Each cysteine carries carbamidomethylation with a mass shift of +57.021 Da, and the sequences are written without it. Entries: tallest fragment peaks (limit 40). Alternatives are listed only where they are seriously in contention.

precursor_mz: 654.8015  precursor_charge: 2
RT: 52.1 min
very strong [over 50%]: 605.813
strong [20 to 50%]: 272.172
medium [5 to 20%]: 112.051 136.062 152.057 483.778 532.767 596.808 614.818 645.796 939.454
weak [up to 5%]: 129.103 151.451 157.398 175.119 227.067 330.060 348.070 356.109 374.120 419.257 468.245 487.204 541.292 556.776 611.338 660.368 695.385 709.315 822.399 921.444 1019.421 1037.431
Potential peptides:
1. EDEILNRS[Phospho]PR 0.99
Chemical formula: C50H86N17O22P | Theoretical neutral mass: 1307.5871 Da | Share of listed intensity explained: 76% | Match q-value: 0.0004 | Protein's organism: Homo sapiens | Cleavage: one end was not made by the enzyme | Residues the ladder does not order: E1-D2, N6-S8
Interpreted peaks: y1 175.119; b2-H2O 227.067; y2 272.172; b3-H2O 356.109; b3 374.120; y7-H3PO4++ 419.257; y7++ 468.245; y8-H3PO4++ 483.778; b4 487.204; y8++ 532.767; y9-H3PO4++ 541.292; parent-H3PO4++ 605.813; y5-H3PO4 611.338; parent-H2O++ 645.796; y5 709.315; y6 822.399; b8-H3PO4 939.454; b8-H2O 1019.421; b8 1037.431

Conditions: Organism(s): Homo sapiens. Experimental condition: material: brain tissue, entorhinal cortex; clinical group: Alzheimer's disease (Braak stage III-IV); extract: Fe(III)-IMAC phosphopeptide enrichment. The enzyme used for digestion was trypsin. Spectra were acquired by HCD fragmentation; the instrument was Q Exactive HF.